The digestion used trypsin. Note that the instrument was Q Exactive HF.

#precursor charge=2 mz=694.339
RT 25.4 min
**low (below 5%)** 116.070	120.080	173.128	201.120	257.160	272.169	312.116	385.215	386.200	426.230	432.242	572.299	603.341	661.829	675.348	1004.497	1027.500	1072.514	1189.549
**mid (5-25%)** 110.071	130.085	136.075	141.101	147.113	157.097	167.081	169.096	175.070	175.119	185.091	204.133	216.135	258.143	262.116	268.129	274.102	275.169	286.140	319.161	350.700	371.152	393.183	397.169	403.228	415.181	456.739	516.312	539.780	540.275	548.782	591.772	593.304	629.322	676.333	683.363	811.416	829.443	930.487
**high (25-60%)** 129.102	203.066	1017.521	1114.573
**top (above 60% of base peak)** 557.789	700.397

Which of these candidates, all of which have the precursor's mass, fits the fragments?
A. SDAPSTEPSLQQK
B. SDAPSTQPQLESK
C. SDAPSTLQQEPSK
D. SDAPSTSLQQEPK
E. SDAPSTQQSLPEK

A, SDAPSTEPSLQQK.

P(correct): 0.99
Ion assignments:
700.40	y6
557.79	y10 2+
129.10	y1-H2O
203.07	b2
1017.52	y9
1114.57	y10
930.49	y8
185.09	internal-PS
147.11	y1
415.18	internal-PSTE
274.10	b3
829.44	y7
157.10	internal-PS-CO
593.30	y11 2+
268.13	internal-PST-H2O
275.17	y2
403.23	y3
371.15	b4
169.10	internal-AP
258.14	y2-NH3
175.07	a2
350.70	y6 2+
130.09	y1-NH3
548.78	y10-H2O 2+
167.08	internal-PS-H2O
286.14	internal-PST
516.31	y4
141.10	internal-AP-CO
456.74	y8-H2O 2+
683.36	y6-NH3
257.16	y2-H2O
426.23	internal-PSLQ
603.34	y5
386.20	y3-NH3